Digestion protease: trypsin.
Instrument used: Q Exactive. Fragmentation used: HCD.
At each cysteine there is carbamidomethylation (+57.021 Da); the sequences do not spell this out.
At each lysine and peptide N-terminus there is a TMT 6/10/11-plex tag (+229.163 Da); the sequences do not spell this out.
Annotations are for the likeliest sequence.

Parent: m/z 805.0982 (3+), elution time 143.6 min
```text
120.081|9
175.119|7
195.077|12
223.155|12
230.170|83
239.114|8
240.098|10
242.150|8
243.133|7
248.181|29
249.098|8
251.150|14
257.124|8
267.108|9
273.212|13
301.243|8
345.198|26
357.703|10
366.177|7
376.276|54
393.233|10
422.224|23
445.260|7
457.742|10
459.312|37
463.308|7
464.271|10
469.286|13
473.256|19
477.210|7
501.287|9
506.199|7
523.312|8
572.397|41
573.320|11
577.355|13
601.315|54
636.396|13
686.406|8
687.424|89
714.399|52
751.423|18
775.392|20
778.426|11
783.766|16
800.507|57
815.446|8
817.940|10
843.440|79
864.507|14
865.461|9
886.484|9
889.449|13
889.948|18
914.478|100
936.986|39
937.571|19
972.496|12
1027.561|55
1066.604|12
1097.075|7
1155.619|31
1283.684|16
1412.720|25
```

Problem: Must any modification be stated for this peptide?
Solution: Yes. Reportable: oxidation on M15.

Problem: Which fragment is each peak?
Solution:
ion	m/z
y1 +K	376.276
y2 +M[Oxidation]	523.312
y3 +L	636.396
y4 +D	751.423
y5 +L	864.507
y6 2+ +H	501.287
b1 +D	345.198
b2 +Q	473.256
b3 +Q	601.315
b4 +L	714.399
b5 +E	843.440
b6 +A	914.478
b7 +L	1027.561
b8 +Q	1155.619
b9 +Q	1283.684
b10 +E	1412.720
b11 2+ +H	775.392
b13 2+ +LD	889.449
y2-CH4SO	459.312
y3-CH4SO	572.397
y4-CH4SO	687.424
y5-CH4SO	800.507
y6-CH4SO	937.571
y6-CH4SO 2+	469.286
y7-CH4SO	1066.604
b14-H2O 2+	936.986
a2	445.260
a3	573.320
a4	686.406
a5	815.446
a6	886.484
p-CH4SO 3+	783.766
HL-CO internal	223.155
EH-CO internal	239.114
QL internal	242.150
LE internal	243.133
EH-H2O internal	249.098
HL internal	251.150
QQ internal	257.124
EH internal	267.108
HLD internal	366.177
cleaved tag	230.170
b13 2+ iso1	889.948

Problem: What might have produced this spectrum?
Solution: DQQLEALQQEHLDLM[Oxidation]K
Conf.: near certain, 99%
Not ruled out: none in contention

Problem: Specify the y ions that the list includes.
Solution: y1, y2, y3, y4, y5 and y6.

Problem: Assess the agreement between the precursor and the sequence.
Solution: The calculated m/z comes out at 805.0981, for an error of +0.1 ppm.

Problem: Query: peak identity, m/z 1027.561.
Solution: The peak at m/z 1027.561 is the ion b7, which here means the first 7 residues (DQQLEAL), charge 1+.

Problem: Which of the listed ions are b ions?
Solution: b1, b2, b3, b4, b5, b6, b7, b8, b9, b10, b11 and b13.